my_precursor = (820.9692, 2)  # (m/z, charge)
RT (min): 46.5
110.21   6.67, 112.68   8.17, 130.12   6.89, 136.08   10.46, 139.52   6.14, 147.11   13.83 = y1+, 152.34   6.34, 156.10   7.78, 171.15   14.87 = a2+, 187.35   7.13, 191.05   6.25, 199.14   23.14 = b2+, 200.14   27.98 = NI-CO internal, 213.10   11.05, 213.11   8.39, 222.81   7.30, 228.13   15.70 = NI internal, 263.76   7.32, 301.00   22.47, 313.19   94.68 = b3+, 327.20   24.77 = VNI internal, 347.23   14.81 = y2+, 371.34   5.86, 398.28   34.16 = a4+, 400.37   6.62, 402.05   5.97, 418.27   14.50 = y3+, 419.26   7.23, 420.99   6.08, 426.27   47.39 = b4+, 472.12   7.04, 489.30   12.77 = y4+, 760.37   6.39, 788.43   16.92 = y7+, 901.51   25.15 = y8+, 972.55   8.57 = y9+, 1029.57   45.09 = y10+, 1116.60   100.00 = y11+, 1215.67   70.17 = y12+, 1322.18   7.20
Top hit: VVNIVSGALNNAAAK(lac)K [fairly confident, 90%]
Elemental formula: C71H125N21O23
Theoretical neutral mass: 1639.9257 Da
Mass error: -1.1 ppm
Cleavages seen: 12 of 15
Measured neutral mass: 1639.924 Da
Stretches of unproven order: N10-A12

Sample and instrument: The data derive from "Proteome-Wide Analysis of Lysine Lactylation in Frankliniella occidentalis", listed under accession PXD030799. Sample origin: Frankliniella sp. BIOUG14947-G11. Enzyme used for proteolysis: trypsin. The fragmentation method was HCD, and the measurements were made on Q Exactive HF.